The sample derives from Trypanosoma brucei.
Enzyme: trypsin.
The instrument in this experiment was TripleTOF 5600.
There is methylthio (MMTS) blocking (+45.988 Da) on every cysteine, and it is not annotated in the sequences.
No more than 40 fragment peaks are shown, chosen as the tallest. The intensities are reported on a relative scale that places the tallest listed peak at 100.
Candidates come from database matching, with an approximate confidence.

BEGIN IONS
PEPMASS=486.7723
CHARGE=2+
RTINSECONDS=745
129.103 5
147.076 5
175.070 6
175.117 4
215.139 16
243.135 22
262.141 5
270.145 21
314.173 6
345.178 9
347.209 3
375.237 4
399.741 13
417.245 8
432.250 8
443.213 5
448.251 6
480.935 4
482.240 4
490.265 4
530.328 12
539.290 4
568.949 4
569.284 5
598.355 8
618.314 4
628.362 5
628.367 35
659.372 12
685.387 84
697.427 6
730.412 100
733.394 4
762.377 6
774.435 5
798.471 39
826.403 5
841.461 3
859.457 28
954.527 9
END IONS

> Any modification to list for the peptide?
No.

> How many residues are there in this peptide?
The peptide is 8 residues long.

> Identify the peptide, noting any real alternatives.
IEAEIIER
Confidence: high

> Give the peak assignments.
175.117 y1; 417.245 y3; 530.328 y4; 659.372 y5; 730.412 y6; 859.457 y7; 243.135 b2; 314.173 b3; 443.213 b4; 215.139 a2